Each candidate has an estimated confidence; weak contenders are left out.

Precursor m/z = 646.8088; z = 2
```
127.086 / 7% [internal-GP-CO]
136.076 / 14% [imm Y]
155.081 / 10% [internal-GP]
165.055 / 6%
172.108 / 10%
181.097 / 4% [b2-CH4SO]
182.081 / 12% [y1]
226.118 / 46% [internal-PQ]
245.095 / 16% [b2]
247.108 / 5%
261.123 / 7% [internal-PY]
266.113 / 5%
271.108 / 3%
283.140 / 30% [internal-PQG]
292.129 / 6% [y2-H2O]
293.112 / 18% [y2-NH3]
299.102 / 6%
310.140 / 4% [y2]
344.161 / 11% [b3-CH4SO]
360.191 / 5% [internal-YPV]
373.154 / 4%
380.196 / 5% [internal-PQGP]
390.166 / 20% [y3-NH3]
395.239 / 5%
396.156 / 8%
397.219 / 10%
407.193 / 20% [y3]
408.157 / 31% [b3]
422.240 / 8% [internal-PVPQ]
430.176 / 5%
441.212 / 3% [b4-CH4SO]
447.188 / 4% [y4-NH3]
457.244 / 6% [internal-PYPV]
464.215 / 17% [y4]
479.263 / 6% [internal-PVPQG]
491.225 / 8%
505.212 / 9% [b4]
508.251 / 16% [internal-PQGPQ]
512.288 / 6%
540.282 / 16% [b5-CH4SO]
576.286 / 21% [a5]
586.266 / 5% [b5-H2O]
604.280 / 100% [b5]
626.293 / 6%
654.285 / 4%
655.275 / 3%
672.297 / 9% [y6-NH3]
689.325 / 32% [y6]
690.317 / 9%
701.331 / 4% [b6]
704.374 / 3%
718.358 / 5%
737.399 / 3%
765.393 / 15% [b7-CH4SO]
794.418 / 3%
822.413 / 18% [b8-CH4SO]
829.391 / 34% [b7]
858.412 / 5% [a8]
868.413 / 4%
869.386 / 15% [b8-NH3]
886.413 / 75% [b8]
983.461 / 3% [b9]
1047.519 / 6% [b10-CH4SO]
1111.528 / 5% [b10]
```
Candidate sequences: {"M[Oxidation]PYPVPQGPQY": "very high, 98%"}
Modified residues: oxidation on M1
Monoisotopic mass: 1291.5907 Da
Matched intensity: 85%
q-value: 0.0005
Protein: Eukaryotic translation initiation factor 4 gamma 3 (EIF4G3, O43432)
Protein positions: 56-66
Precursor neutral mass: 1291.603 Da

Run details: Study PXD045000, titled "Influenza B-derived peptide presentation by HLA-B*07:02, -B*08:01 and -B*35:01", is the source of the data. Species: Homo sapiens. Recorded for this sample: strain: C1R.B*35:01; material: B-lymphoblastoid cells; genotype: transfected with HLA-B*35:01; treatment: uninfected; extract: HLA class I peptides immunopurified with W6/32 antibody; fraction: pool 7. Protease: none. Spectra were acquired on Q Exactive.